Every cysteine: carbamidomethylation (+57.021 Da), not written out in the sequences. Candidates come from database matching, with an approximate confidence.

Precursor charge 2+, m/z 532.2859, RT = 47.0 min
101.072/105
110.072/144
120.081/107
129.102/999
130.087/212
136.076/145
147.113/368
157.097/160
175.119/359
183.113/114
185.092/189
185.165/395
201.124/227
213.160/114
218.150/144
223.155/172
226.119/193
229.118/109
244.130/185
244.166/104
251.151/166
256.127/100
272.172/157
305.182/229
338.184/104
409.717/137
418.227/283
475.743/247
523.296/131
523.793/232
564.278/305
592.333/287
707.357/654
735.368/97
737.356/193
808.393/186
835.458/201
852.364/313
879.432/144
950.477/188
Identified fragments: 129.10 y1-H2O, 130.09 y1-NH3, 147.11 y1, 201.12 a2, 218.15 y2, 229.12 b2, 305.18 y3, 409.72 y8-NH3 2+, 418.23 y8 2+, 475.74 y9 2+, 592.33 y6, 707.36 y7, 835.46 y8, 950.48 y9
Candidates:
#1 LDKDSSISAK (confidence 0.99)
Precursor mass error: +1.4 ppm
Intensity explained: 48%
Cleavages seen: 7 of 9
Protein: Voltage-dependent anion-selective channel protein 2 (DPMN_181893, A0A9D4DEK2)
Residues: 226-235
Measured neutral mass: 1062.557 Da
Cleavage: one end was not made by the enzyme
Order not fixed by the main ion series: S5-I7

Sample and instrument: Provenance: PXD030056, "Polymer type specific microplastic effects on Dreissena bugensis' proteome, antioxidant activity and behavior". The sample originates from Dreissena rostriformis bugensis. Sample details: material: digestive gland. Peptides were generated by digestion with trypsin. These spectra were measured on Q Exactive HF-X.